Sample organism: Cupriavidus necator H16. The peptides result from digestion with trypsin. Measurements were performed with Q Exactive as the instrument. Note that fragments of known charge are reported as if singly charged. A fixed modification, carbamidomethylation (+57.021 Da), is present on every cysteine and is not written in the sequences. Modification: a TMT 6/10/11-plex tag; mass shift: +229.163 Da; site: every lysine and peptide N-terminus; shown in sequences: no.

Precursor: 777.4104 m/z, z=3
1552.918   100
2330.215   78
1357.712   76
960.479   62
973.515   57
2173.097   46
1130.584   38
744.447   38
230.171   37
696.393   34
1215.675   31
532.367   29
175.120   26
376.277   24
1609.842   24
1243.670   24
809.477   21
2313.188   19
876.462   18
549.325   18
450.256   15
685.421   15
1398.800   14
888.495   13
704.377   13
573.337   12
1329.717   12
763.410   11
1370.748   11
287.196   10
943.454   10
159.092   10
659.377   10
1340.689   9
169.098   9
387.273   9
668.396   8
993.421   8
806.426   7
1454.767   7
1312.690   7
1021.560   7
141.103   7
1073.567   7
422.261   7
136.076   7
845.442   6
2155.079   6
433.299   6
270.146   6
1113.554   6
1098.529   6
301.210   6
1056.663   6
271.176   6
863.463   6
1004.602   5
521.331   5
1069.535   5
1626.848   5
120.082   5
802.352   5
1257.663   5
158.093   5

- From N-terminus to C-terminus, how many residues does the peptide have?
  Peptide length = 19 residues.

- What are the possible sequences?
  AIRDCDLGLNPATMGEVIR
Est. probability: 99%

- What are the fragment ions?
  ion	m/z
internal-PA-CO	141.103
y1-NH3	158.093
internal-PA	169.098
y1	175.120
whole tag	230.171
internal-PAT	270.146
y2-NH3	271.176
b1	301.210
y3	387.273
y5	573.337
b4-NH3	668.396
b4	685.421
y6	704.377
b12^2	763.410
y8	876.462
b6-NH3	943.454
b6	960.479
y9	973.515
b7	1073.567
b8-NH3	1113.554
b8	1130.584
a9	1215.675
b9	1243.670
y12	1257.663
a10	1329.717
b10-NH3	1340.689
b10	1357.712
y13	1370.748
b11	1454.767
b13	1626.848
p	2330.215